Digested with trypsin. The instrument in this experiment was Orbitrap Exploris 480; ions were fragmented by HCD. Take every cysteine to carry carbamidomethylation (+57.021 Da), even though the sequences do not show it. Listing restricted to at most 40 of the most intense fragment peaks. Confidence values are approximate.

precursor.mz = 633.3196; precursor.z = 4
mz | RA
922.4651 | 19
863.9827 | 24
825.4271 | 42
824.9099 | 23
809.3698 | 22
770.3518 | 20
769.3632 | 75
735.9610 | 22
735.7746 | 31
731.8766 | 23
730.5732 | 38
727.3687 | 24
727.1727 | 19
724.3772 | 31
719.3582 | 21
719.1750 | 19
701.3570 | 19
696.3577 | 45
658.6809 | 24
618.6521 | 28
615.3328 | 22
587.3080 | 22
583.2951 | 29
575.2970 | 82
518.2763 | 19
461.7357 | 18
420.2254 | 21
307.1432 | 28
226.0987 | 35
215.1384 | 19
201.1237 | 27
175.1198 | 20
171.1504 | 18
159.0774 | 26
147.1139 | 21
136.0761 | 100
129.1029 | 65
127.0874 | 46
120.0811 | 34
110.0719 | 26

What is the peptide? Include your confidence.
NYHASVHILNIEAADIGEYLCK (99%)

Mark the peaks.
immonium Y 136.0761, b10++ 575.2970, y6 769.3632, y1-H2O 129.1029, b12++ 696.3577, y4 583.2951, y2 307.1432, immonium H 110.0719, int AS 159.0774, b15++ 824.9099, b13++ 731.8766, b7 809.3698, y3 420.2254, y1 147.1139, b9++ 518.2763, b8 922.4651, b8++ 461.7357

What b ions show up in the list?
b7, b8, b9, b10, b12, b13 and b15.

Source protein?
Titin (TTN, A0ABM5EUM0, Pogona vitticeps), residues 6763 to 6784.

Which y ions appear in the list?
y1, y2, y3, y4 and y6.